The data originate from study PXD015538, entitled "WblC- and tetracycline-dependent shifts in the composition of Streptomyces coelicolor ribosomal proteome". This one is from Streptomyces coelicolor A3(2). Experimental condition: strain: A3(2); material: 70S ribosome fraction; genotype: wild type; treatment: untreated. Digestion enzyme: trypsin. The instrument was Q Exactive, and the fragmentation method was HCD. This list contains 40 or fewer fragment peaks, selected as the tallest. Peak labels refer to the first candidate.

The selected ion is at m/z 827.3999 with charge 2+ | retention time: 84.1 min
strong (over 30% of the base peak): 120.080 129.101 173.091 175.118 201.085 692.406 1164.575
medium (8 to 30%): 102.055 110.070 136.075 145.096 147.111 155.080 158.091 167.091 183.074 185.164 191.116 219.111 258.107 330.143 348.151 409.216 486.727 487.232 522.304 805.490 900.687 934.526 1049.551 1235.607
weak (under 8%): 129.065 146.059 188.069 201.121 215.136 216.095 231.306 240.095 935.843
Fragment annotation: 175.118: y1+ +R | 409.216: y3+ +SF | 522.304: y4+ +I | 692.406: y6+ +GI | 805.490: y7+ +L | 934.526: y8+ +E | 1049.551: y9+ +D | 1164.575: y10+ +D | 1235.607: y11+ +A | 201.085: b2+ +EA | 348.151: b3+ +F | 158.091: y1-NH3+ | 183.074: b2-H2O+ | 330.143: b3-H2O+ | 102.055: a1+ | 173.091: a2+ | 191.116: int. AF-CO | 201.121: int. IS | 219.111: int. AF | 258.107: int. AAD | 120.080: F immonium
Leading candidate: EAFAADDELGIISFR (confidence 90%)
Chemical formula: C74H112N18O25; Theoretical neutral mass: 1652.8046 Da; Matched intensity: 71%; From protein: Glycosyltransferase (SCO6756, Q9X7V1); Residues: 102-116